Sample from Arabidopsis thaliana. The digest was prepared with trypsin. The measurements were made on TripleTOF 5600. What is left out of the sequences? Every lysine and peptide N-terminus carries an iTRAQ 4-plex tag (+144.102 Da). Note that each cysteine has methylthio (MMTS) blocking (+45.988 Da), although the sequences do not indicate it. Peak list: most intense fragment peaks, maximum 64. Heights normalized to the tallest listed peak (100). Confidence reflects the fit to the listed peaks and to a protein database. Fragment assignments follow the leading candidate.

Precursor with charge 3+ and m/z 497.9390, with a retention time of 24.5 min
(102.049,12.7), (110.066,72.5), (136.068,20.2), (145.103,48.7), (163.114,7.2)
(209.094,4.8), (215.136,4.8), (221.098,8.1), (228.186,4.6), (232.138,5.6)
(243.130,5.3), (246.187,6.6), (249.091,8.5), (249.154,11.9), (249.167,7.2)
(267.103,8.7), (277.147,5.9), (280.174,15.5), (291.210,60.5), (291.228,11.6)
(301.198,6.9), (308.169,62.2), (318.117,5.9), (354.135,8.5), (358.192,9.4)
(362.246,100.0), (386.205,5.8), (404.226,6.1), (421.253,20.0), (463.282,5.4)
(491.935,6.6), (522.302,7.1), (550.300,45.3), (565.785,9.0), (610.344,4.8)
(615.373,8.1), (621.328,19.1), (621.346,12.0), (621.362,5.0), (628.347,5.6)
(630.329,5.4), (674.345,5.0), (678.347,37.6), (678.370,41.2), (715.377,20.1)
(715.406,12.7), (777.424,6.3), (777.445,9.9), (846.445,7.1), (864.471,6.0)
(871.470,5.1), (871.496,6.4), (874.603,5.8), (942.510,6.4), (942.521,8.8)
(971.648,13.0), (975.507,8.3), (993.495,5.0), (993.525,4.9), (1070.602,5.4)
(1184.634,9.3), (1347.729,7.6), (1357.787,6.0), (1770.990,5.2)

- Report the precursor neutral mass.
  It comes to 1490.795 Da, via (m/z − 1.00728) × 3.

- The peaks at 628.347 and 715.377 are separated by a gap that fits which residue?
  Delta = 87.030; match: serine (S) (residue mass 87.032).

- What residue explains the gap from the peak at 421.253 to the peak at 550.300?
  Observed difference: 129.047. Matching residue: glutamate (E). Residue mass: 129.043.

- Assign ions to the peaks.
  y_1 +K: 291.21
y_2 +A: 362.25
y_4 +EH: 628.35
y_5 +S: 715.38
y_5 2+: 358.19
y_7 +GV: 871.47
y_8 +A: 942.51
y_10 +IE: 1184.63
b_1 +Y: 308.17
b_2 +I: 421.25
b_3 +E: 550.30
b_4 +A: 621.33
b_5 +G: 678.35
b_6 +V: 777.42
b_7 +S: 864.47
b_8 +E: 993.50
b_9 2+ +H: 565.79
y_4-H2O: 610.34
b_7-H2O: 846.45
b_8-H2O: 975.51
a_1: 280.17
a_3: 522.30
precursor-H2O 3+: 491.94
internal IE-CO: 215.14
internal IE: 243.13
internal SEH: 354.14

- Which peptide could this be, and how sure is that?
  YIEAGVSEHAK [99%]